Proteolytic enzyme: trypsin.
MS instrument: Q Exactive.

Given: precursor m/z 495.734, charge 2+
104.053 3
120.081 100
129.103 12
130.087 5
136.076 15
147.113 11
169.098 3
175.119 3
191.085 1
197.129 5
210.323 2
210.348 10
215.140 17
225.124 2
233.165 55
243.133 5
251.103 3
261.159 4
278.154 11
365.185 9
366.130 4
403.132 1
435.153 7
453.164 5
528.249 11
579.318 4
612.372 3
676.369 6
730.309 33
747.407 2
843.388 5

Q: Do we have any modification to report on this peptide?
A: None.

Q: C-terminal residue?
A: Lysine, symbol K.

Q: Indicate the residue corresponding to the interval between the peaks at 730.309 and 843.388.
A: The observed gap, 113.079, agrees with the residue mass of leucine or isoleucine (L/I), 113.084.

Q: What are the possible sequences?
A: FISDYSMK, very strong

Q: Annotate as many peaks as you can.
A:
ion	m/z
imm(M)	104.053
imm(F)	120.081
y_1-H2O	129.103
y_1-NH3	130.087
imm(Y)	136.076
y_1	147.113
a_2	233.165
int. YS	251.103
b_2	261.159
y_2	278.154
y_3	365.185
int. SDY	366.130
int. SDYS	453.164
y_4	528.249
y_6	730.309
y_7	843.388

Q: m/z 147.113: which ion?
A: m/z 147.113 is identified as y_1, representing the last residue (K), charge 1+.

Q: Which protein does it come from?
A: Inosine-5'-monophosphate dehydrogenase (guaB, P21879), residues 145 to 152.